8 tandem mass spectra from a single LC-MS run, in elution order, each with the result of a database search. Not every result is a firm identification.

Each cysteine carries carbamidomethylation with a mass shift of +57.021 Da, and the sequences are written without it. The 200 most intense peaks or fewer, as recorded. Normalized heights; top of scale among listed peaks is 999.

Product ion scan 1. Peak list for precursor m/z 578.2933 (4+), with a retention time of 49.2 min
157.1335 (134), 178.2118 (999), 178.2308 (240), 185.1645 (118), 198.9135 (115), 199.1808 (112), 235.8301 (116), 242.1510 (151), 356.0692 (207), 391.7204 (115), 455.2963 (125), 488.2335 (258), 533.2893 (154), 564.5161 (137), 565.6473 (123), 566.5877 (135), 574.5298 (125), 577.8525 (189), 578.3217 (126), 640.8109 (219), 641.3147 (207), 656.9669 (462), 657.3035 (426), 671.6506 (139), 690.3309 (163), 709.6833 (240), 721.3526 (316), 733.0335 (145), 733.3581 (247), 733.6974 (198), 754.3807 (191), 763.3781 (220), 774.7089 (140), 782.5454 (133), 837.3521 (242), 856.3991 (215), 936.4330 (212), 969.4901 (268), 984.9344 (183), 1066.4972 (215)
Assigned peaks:
* 837.3521 = y7
* 1066.4972 = y9
* 640.8109 = y11 2+
* 969.4901 = y16 2+
* 733.0335 = y19 3+
* 242.1510 = b3
* 157.1335 = a2
* 641.3147 = y11 2+ iso1
Sequence: IAGMSQK[+114.0429]TVTITKEDESTEK
Posterior probability: 85%

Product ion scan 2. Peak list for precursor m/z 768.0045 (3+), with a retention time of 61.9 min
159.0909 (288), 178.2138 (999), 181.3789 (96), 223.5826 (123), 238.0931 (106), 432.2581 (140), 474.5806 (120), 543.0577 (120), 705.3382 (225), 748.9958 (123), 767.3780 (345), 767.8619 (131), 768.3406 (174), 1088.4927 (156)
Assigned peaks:
* 432.2581 = y4
* 1088.4927 = y11
* 159.0909 = immonium W
Sequence: [+42.0106]-MDWVM[+15.9949]K[+114.0429]HNGPNDASDGTVR
Posterior probability: 35%
Not ruled out: [+42.0106]-M[+15.9949]DWVMK[+114.0429]HNGPNDASDGTVR (25%)
The peaks do not settle the modification site.

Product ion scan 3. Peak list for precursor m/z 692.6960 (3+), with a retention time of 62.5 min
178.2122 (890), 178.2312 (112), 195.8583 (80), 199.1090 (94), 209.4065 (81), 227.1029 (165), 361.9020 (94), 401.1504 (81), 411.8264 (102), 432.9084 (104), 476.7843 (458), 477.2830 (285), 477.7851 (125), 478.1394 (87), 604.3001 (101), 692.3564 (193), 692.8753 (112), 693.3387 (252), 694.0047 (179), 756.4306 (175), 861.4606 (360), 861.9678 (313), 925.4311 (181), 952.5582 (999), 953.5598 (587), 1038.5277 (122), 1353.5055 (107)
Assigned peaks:
* 756.4306 = y5
* 952.5582 = y7
* 476.7843 = y7 2+
* 861.4606 = y15 2+
* 199.1090 = int. PE-CO
* 227.1029 = int. PE
* 477.2830 = y7 2+ iso1
* 477.7851 = y7 2+ iso2
* 861.9678 = y15 2+ iso1
* 953.5598 = y7 iso1
Sequence: GAPEPGTQDASIPVEK[+114.0429]LPR
Posterior probability: 60%

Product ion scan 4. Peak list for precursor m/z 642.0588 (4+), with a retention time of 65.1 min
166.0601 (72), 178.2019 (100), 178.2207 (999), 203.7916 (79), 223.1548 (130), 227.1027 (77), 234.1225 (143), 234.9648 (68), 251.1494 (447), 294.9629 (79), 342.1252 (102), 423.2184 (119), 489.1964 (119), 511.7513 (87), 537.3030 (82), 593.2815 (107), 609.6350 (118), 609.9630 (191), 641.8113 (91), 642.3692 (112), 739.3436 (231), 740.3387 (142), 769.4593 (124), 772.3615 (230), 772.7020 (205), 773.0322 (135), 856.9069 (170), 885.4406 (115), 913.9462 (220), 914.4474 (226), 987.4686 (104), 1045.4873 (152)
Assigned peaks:
* 423.2184 = y3
* 885.4406 = y7
* 913.9462 = y14 2+
* 609.6350 = y14 3+
* 987.4686 = y15 2+
* 772.3615 = y18 3+
* 251.1494 = b2
* 739.3436 = b6
* 856.9069 = y13-NH3 2+
* 223.1548 = a2
* 227.1027 = int. PE
* 489.1964 = int. PEDF
* 772.7020 = y18 3+ iso1
* 773.0322 = y18 3+ iso2
* 914.4474 = y14 2+ iso1
Sequence: LHPEDFPEEDKK[+114.0429]TYGEIFEK
Posterior probability: 45%
Not ruled out: LHPEDFPEEDK[+114.0429]KTYGEIFEK (40%)
The peaks do not settle the modification site.

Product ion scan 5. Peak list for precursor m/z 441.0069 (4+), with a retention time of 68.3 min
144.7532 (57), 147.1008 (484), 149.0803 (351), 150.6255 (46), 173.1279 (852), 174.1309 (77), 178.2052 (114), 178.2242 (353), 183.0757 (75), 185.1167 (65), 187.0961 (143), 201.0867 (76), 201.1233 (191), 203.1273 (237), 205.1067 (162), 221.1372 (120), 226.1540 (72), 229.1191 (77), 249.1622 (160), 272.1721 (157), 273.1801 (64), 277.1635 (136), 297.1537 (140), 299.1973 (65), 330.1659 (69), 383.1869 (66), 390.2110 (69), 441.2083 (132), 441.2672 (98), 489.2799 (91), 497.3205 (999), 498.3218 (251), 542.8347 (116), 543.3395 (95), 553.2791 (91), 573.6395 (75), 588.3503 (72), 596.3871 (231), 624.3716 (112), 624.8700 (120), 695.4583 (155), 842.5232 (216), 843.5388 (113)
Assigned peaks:
* 272.1721 = y2
* 497.3205 = y4
* 249.1622 = y4 2+
* 596.3871 = y5
* 695.4583 = y6
* 842.5232 = y7
* 542.8347 = y8 2+
* 624.3716 = y9 2+
* 201.1233 = b2
* 330.1659 = b3
* 173.1279 = a2
* 183.0757 = int. EA-H2O
* 201.0867 = int. EA
* 226.1540 = int. PK
* 229.1191 = int. VE
* 390.2110 = int. K[+114.0429]F
* 489.2799 = int. K[+114.0429]FV
* 553.2791 = int. YK[+114.0429]F
* 588.3503 = int. K[+114.0429]FVV
* 174.1309 = a2 iso1
* 498.3218 = y4 iso1
* 543.3395 = y8 2+ iso1
* 624.8700 = y9 2+ iso1
Sequence: TVEALYK[+114.0429]FVVPKPR
Posterior probability: 99%

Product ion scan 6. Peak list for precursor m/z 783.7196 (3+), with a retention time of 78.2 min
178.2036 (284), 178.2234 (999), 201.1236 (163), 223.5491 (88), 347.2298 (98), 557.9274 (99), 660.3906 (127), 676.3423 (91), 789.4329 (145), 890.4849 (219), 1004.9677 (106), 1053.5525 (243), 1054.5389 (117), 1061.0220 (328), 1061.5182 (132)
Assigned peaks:
* 347.2298 = y3
* 660.3906 = y6
* 789.4329 = y7
* 890.4849 = y8
* 1053.5525 = y9
* 1061.0220 = y16 2+
* 201.1236 = a2
* 1061.5182 = y16 2+ iso1
Sequence: EVLK[+114.0429]EHEWMYTEALESLK
Posterior probability: 90%

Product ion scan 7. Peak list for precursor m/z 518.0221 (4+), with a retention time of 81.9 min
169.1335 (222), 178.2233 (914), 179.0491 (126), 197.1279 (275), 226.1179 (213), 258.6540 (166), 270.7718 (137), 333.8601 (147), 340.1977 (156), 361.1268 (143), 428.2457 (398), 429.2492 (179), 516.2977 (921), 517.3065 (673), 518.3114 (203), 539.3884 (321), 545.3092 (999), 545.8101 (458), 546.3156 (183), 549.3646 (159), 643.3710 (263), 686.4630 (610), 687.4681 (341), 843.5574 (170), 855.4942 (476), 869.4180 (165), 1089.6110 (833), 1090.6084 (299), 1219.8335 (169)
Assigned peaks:
* 516.2977 = y4
* 258.6540 = y4 2+
* 855.4942 = y6
* 428.2457 = y6 2+
* 869.4180 = b8
Sequence: ADDGFHLLLMTPK[+114.0429]PMIR
Posterior probability: 60%

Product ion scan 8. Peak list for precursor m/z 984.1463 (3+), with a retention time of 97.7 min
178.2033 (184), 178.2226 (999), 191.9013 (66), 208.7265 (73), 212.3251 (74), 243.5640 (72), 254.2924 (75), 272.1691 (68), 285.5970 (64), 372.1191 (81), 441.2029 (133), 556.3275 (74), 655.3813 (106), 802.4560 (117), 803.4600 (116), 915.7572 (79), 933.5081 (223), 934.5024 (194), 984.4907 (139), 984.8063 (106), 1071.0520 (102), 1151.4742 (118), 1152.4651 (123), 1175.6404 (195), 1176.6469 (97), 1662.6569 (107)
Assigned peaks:
* 272.1691 = y2
* 556.3275 = y5
* 655.3813 = y6
* 802.4560 = y7
* 933.5081 = y8
* 1175.6404 = y9
* 1151.4742 = b10
* 803.4600 = y7 iso1
* 1176.6469 = y9 iso1
Sequence: [+42.0106]-MNGTLDHPDQPDLDAIK[+114.0429]MFVGQVPR
Posterior probability: 90%

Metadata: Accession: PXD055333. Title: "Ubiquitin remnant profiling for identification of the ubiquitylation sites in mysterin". Sample source (organism): Homo sapiens. Sample conditions: strain: HEK293T; material: cells; extract: K-ε-GG ubiquitin remnant peptide enrichment. Peptides were generated by digestion with trypsin. For these measurements the instrument was Orbitrap Fusion Lumos and fragmentation was done by HCD.